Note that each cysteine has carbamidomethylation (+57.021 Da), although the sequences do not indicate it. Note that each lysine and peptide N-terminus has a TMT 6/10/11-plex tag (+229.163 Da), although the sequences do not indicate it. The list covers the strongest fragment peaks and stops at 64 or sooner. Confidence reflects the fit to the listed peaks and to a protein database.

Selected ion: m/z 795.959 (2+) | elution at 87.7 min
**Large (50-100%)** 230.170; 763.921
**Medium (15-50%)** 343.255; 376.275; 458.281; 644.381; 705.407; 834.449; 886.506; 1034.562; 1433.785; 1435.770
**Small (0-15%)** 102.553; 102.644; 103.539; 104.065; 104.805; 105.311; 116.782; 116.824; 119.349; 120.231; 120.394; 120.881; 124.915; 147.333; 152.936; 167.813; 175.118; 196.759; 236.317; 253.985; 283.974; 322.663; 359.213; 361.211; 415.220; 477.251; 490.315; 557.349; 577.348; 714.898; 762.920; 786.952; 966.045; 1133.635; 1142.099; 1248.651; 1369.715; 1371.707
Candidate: IDVSIEGASGGK, 0.99
Chemical formula: C63[13C]8H121N15[15N]2O23
Matched intensity: 50%
Bond coverage: 9 of 11
From protein: Dihydrolipoyl dehydrogenase (DLD, A0ABI7X6D9)
Residues: 289-300
Species: Felis catus
Precursor neutral mass: 1589.903 Da
Stretches of unproven order: G7-A8
Annotation: 230.170 tag ion; 343.255 b1; 376.275 y1; 415.220 internal DVSI; 458.281 b2; 490.315 y3; 557.349 b3; 577.348 y4; 644.381 b4; 705.407 y6; 786.952 precursor-18(2+); 834.449 y7; 886.506 b6; 1034.562 y9; 1133.635 y10; 1248.651 y11

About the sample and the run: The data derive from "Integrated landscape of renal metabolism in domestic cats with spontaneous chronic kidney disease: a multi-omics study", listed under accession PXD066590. Source species: Felis catus. Recorded for this sample: material: kidney cortex. Proteins were digested with trypsin. Source instrument: Orbitrap Fusion Lumos.